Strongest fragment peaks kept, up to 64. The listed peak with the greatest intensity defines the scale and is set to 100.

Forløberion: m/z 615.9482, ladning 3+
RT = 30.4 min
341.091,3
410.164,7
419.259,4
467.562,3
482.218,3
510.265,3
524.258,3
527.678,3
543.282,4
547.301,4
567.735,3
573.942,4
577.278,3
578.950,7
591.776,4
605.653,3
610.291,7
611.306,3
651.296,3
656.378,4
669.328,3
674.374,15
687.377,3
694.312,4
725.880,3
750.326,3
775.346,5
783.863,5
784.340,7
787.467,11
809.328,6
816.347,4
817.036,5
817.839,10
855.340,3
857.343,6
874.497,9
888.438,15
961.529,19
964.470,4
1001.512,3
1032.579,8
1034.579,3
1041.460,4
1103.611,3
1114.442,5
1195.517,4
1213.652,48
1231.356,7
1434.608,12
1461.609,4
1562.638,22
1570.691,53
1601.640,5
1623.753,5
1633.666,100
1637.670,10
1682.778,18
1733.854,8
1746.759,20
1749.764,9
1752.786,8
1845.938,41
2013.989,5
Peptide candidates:
- VLSEM[+15.9949]REQYEAM[+15.9949]AEK (90%)
Modifications: oxidation on M5 and oxidation on M12 | Explained intensity: 29% | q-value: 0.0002 | Stretches of unproven order: S3-Y9, E10-M12, E14-K15
Fragment assignments:
694.312	y6
750.326	b12++
1570.691	b13
1633.666	y13
1746.759	y14

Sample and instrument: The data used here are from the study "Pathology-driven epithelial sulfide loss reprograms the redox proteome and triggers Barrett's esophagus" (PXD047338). The origin of the sample is Homo sapiens. Conditions of this sample: material: esophageal biopsy. Digested with trypsin. The peptides were measured on timsTOF Pro 2.